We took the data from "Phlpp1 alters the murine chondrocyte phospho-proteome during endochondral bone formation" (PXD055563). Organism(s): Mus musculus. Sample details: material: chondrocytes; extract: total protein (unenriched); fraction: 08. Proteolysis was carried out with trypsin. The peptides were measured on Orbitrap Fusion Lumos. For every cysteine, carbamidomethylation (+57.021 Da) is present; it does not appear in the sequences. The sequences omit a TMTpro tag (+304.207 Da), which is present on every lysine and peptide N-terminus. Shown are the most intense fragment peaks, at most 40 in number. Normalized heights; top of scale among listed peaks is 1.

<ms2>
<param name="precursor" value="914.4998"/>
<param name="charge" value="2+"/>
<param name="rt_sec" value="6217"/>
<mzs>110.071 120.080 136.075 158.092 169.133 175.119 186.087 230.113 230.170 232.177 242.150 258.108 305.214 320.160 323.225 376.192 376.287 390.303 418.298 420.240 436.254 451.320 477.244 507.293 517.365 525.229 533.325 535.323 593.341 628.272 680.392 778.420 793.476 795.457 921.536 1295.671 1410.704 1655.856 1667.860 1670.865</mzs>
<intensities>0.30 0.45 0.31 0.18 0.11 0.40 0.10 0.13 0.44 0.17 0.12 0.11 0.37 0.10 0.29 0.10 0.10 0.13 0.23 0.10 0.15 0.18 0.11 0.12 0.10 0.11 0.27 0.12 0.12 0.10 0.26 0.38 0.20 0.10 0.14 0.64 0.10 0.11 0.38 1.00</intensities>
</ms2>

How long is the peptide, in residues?
The peptide has 13 residues.

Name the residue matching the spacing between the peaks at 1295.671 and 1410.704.
Peak-to-peak difference 115.033; matches aspartate (D), residue mass 115.027.

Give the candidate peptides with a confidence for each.
* LDFIQEANVYGVR, probability 99%

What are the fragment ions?
175.119 y1; 593.341 y5; 778.420 y7; 1295.671 y11; 1410.704 y12; 418.298 b1; 533.325 b2; 680.392 b3; 793.476 b4; 921.536 b5; 158.092 y1-NH3; 477.244 y4-NH3; 390.303 a1; 186.087 internal-AN; 230.113 internal-QE-CO; 242.150 internal-IQ; 258.108 internal-QE; 320.160 internal-VYG; 120.080 Imm-F; 136.075 Imm-Y; 305.214 whole tag

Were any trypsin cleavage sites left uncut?
None.